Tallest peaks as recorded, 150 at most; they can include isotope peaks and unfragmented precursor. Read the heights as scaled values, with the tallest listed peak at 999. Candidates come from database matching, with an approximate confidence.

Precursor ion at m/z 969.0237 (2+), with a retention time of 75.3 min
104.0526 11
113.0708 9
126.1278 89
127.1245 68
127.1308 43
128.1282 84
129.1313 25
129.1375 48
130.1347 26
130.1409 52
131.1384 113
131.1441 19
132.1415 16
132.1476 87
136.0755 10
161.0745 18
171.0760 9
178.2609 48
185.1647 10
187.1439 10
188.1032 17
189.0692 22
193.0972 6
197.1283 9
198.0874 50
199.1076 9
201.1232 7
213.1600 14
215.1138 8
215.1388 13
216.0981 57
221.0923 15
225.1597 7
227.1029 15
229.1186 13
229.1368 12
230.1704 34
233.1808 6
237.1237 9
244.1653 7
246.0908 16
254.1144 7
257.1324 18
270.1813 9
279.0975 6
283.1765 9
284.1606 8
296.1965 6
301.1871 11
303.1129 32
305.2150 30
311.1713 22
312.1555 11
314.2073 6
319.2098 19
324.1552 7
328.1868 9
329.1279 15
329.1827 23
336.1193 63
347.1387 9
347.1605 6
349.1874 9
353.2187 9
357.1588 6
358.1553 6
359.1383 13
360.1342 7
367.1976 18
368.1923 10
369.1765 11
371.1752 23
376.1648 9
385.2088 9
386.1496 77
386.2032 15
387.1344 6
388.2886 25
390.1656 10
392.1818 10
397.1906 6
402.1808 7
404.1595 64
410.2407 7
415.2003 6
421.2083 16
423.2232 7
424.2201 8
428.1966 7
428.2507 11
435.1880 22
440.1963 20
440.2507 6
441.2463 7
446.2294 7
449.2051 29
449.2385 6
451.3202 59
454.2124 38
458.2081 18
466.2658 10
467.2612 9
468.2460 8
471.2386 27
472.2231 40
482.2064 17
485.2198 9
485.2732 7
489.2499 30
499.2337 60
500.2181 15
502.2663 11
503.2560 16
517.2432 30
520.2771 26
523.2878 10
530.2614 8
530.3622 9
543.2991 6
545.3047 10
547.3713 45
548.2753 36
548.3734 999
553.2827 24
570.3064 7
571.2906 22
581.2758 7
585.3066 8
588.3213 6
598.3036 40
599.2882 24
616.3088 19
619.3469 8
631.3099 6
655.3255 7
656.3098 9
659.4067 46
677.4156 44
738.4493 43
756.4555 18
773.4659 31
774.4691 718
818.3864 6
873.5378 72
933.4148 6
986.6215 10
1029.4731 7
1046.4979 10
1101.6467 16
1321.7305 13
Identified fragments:
y2 548.37
y4 774.47
tag reporter 131.14
tag reporter 126.13
tag reporter 132.15
tag reporter 128.13
b4-H2O 386.15
y5 873.54
tag reporter 127.12
b4 404.16
internal GYD 336.12
b5-H2O 499.23
y1 451.32
internal NT 216.10
tag reporter 130.14
internal NT-H2O 198.09
tag reporter 129.14
y3-H2O 659.41
y3 677.42
tag reporter 127.13
b6-H2O 598.30
b3 303.11
b5 517.24
tag ion 305.22
a5 489.25
internal GYDL 449.21
tag reporter 130.13
tag reporter 129.13
b6-NH3 599.29
internal NTL 329.18
internal NTL-H2O 311.17
b2 189.07
internal VGYD 435.19
tag reporter 131.14
b6 616.31
y4-H2O 756.46
a2 161.07
internal NT-CO 188.10
tag reporter 132.14
internal MN 246.09
y7 1101.65
internal GY 221.09
internal PE 227.10
b5-NH3 500.22
internal MNT-H2O 329.13
internal LV 213.16
y9 1321.73
internal TL 215.14
internal DL 229.12
internal NTLV 428.25
immonium M 104.05
internal LV-CO 185.16
y6 986.62
b10-H2O 1046.50
internal TL-CO 187.14
internal YDL 392.18
immonium Y 136.08
a4 376.16
internal PE-CO 199.11
b7-NH3 656.31
y2-H2O 530.36
internal LVG 270.18
internal DLV 328.19
internal VP 197.13
internal MNT 347.14
internal VPEP 423.22
internal DL-CO 201.12
internal PEP 324.16
b7-H2O 655.33
internal YD 279.10
internal GY-CO 193.10
b8-H2O 818.39
internal TLV-H2O 296.20
b4-NH3 387.13
internal TLV 314.21
a6 588.32
b9-H2O 933.41
Possible identities:
1. GMNTLVGYDLVPEPK[TMTpro], probability 99%
Molecular formula: C81[13C]7H142N18[15N]2O26S
Theoretical neutral mass: 1936.0300 Da
Precursor error: +1.4 ppm
Explained intensity: 78%
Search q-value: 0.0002
From protein: Cytochrome c oxidase subunit 5A, mitochondrial (Cox5a, P12787)
Position in protein: 69-83
Organism: Mus musculus

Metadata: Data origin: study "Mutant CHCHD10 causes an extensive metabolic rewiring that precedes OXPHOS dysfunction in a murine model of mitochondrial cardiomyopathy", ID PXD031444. Organism(s): Mus musculus. Recorded for this sample: material: heart. Enzyme: trypsin. Data were collected with HCD fragmentation on Orbitrap Fusion Lumos.